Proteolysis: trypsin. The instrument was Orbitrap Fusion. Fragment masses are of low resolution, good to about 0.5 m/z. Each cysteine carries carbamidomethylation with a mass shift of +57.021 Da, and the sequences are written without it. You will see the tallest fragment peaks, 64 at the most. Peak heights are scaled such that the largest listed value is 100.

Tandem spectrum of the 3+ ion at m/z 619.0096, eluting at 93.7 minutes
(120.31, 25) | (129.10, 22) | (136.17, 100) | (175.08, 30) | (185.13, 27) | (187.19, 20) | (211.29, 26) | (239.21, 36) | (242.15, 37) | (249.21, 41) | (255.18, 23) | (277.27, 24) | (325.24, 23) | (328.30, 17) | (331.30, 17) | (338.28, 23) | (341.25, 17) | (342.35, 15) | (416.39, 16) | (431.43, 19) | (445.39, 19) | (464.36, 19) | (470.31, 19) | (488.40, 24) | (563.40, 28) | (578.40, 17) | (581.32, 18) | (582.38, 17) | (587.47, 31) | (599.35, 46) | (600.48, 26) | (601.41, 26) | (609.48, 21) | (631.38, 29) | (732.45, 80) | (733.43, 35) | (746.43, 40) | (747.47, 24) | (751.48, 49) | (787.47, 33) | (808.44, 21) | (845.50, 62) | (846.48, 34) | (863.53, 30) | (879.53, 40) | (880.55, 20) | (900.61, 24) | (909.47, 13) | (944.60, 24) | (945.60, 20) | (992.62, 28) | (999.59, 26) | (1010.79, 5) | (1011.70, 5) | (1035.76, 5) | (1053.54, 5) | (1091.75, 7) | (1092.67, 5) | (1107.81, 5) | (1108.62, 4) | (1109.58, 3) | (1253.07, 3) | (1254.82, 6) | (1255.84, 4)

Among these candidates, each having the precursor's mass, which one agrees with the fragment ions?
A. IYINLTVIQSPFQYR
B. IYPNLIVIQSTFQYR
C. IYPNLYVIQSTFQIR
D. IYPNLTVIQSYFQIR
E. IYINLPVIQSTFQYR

C, peptide IYPNLYVIQSTFQIR. Matched b and y ions stand at 4 for A, 6 for B, 12 for C, 7 for D and 4 for E.

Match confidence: 0.99
Fragment ions:
* 136.17 = Y immonium
* 175.08 = y_1+
* 249.21 = a_2+
* 277.27 = b_2+
* 416.39 = y_3+
* 431.43 = y_7-H2O++
* 470.31 = b_4-H2O+
* 488.40 = b_4+
* 563.40 = y_4+
* 587.47 = b_10-H2O++
* 601.41 = b_5+
* 746.43 = b_6-H2O+
* 751.48 = y_6+
* 845.50 = b_7-H2O+
* 846.48 = b_7-H2O+ 13C
* 863.53 = b_7+
* 879.53 = y_7+
* 880.55 = y_7+ 13C
* 992.62 = y_8+
* 1091.75 = y_9+
* 1092.67 = y_9+ 13C
* 1254.82 = y_10+
* 1255.84 = y_10+ 13C